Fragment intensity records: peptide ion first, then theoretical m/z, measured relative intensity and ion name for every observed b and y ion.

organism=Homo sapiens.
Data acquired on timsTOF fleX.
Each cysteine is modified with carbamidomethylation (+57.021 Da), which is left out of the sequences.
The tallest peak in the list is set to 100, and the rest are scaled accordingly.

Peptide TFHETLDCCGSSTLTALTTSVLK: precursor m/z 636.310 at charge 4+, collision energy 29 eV
515.22/64 "b4"
547.34/39 "y5"
616.27/36 "b5"
648.39/53 "y6"
729.36/19 "b6"
761.48/34 "y7"
769.91/92 "y15^2"
832.51/48 "y8"
844.38/69 "b7"
855.86/100 "b15^2"
933.56/64 "y9"

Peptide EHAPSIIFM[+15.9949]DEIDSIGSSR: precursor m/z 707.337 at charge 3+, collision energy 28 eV
262.15/30 "y2"
338.15/9 "b3"
349.18/18 "y3"
406.20/32 "y4"
417.72/28 "y8^2"
435.20/29 "b4"
448.24/43 "b8^2"
482.24/25 "y9^2"
519.29/58 "y5"
521.75/21 "b9^2"
522.23/43 "b5"
539.75/29 "y10^2"
579.27/31 "b10^2"
606.32/77 "y6"
613.27/74 "y11^2"
635.31/81 "b6"
643.79/45 "b11^2"
686.81/47 "y12^2"
700.33/18 "b12^2"
721.35/100 "y7"
743.35/5 "y13^2"
748.40/83 "b7"
757.85/26 "b13^2"
801.36/25 "b14^2"
834.43/39 "y8"
857.90/34 "b15^2"
886.41/28 "b16^2"
895.47/48 "b8"
963.47/25 "y9"
1042.50/15 "b9"
1078.50/25 "y10"
1157.53/20 "b10"
1225.54/18 "y11"
1286.57/27 "b11"
1372.60/20 "y12"
1514.68/10 "b13"

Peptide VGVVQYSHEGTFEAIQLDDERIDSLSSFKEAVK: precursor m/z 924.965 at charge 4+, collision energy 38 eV
483.29/22 "b5"
500.25/74 "b9^2"
662.36/10 "y12^2"
717.34/74 "b13^2"
721.42/54 "y6"
740.41/77 "y13^2"
752.86/100 "b14^2"
808.46/45 "y7"
862.45/49 "y15^2"
870.45/45 "b8"
873.43/67 "b16^2"
919.96/53 "y16^2"
976.50/78 "y17^2"
987.48/66 "b18^2"
999.49/32 "b9"
1040.53/67 "y18^2"
1097.07/61 "y19^2"
1132.59/25 "y20^2"
1157.56/52 "b11"
1270.65/17 "y22^2"
1433.67/57 "b13"

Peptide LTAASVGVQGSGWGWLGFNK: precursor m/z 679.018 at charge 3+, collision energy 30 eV
131.08/23 "y2^2"
357.21/23 "b4"
411.22/29 "y7^2"
444.25/27 "b5"
465.25/33 "y4"
504.26/51 "y8^2"
543.31/29 "b6"
578.33/76 "y5"
600.34/16 "b7"
668.83/29 "y12^2"
699.40/35 "b8"
718.36/30 "y13^2"
746.87/30 "y14^2"
764.41/37 "y6"
796.40/29 "y15^2"
821.43/100 "y7"
827.46/23 "b9"
839.92/21 "y16^2"
875.44/28 "y17^2"
884.48/24 "b10"
910.96/21 "y18^2"
971.52/23 "b11"
1007.51/21 "y8"
1028.54/14 "b12"
1064.53/24 "y9"
1151.56/24 "y10"
1208.58/22 "y11"
1271.64/20 "b14"
1336.64/29 "y12"
1457.72/10 "b15"

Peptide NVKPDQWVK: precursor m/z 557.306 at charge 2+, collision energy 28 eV
432.26/100 "y3"
554.29/55 "b5"
560.32/95 "y4"
675.35/75 "y5"
682.35/95 "b6"
772.40/100 "y6"
868.43/46 "b7"
900.49/69 "y7"
967.50/35 "b8"
999.56/45 "y8"

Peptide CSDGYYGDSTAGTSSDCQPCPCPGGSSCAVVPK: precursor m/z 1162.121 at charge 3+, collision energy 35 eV
343.23/66 "y3"
420.12/60 "b4"
529.77/72 "y11^2"
738.33/55 "y14^2"
746.24/64 "b6"
760.40/33 "y7"
786.85/57 "y15^2"
850.88/30 "y16^2"
904.46/15 "y9"
918.29/28 "b8"
1005.33/30 "b9"
1031.93/60 "y19^2"
1058.53/10 "y11"
1075.44/47 "y20^2"
1125.97/100 "y21^2"
1177.41/46 "b11"
1234.43/84 "b12"
1315.61/12 "y13"
1335.48/42 "b13"
1451.59/20 "y28^2"
1624.57/13 "b16"

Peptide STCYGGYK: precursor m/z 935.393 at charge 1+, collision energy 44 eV
424.22/100 "y4"
587.28/47 "y5"
626.22/29 "b6"
747.31/34 "y6"
789.29/31 "b7"
848.36/90 "y7"

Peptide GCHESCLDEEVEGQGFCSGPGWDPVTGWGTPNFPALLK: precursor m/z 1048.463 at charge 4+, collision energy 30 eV
450.27/84 "y8^2"
541.37/39 "y5"
622.35/83 "y11^2"
701.38/100 "y13^2"
723.27/68 "b12^2"
899.53/90 "y8"
959.33/21 "b8"
997.87/97 "b17^2"
1000.58/64 "y9"
1057.60/71 "y10"
1088.38/10 "b9"
1395.55/19 "b25^2"
1438.18/26 "y27^2"
1474.58/62 "b27^2"

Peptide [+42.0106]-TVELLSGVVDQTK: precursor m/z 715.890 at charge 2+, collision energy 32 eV
598.34/83 "b5"
833.44/28 "y8"
841.47/97 "b8"
946.52/100 "y9"
1059.60/34 "y10"
1188.65/32 "y11"
1284.67/49 "b12"

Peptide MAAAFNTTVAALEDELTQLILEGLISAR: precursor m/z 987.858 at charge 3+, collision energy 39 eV
274.12/77 "b3"
333.19/26 "y3"
446.27/67 "y4"
616.38/58 "y6"
713.94/100 "y13^2"
745.42/12 "y7"
808.37/56 "b8"
858.50/25 "y8"
907.43/29 "b9"
971.59/52 "y9"
978.47/88 "b10"
1084.67/20 "y10"
1162.59/24 "b12"
1291.64/21 "b13"

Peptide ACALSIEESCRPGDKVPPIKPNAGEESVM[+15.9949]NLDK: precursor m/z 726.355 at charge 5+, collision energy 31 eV
262.14/87 "y2"
303.11/77 "b3"
416.20/38 "b4"
489.27/44 "y4"
503.23/90 "b5"
569.26/31 "y10^2"
636.30/55 "y5"
710.32/96 "y13^2"
735.37/61 "y6"
822.40/70 "y7"
837.88/90 "b15^2"
879.44/72 "y16^2"
887.42/72 "b16^2"
927.97/100 "y17^2"
951.45/35 "y8"
1041.55/51 "y19^2"
1137.51/27 "y10"

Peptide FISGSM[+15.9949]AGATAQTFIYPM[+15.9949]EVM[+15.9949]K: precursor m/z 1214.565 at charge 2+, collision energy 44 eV
294.15/53 "y2"
766.35/27 "y6"
767.34/100 "b8"
929.41/31 "y7"
1042.49/12 "y8"

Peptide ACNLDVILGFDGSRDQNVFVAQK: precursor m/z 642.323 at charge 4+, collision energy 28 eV
459.20/40 "b4"
574.23/41 "b5"
673.30/58 "b6"
732.37/9 "y13^2"
786.38/56 "b7"
805.90/72 "y14^2"
834.41/100 "y15^2"
956.49/20 "b9"